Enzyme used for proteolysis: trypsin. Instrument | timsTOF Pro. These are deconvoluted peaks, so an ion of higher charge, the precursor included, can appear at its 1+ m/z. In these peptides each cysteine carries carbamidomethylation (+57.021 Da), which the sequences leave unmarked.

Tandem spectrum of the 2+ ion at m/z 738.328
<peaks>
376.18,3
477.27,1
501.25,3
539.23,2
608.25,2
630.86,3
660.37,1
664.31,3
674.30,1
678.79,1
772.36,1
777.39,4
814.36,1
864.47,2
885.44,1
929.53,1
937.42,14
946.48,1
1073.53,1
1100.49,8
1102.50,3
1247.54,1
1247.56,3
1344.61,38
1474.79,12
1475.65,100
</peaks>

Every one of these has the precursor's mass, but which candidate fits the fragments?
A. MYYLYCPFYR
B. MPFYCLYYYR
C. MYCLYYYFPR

Chosen: B (MPFYCLYYYR). Number of matched b and y ions: 1 for A, 8 for B and 1 for C.

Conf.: high
Peaks accounted for:
- y3, 501.25
- b4, 539.23
- y4, 664.31
- y5, 777.39
- y6, 937.42
- y7, 1100.49
- y8, 1247.56
- y9, 1344.61
- precursor, 1475.65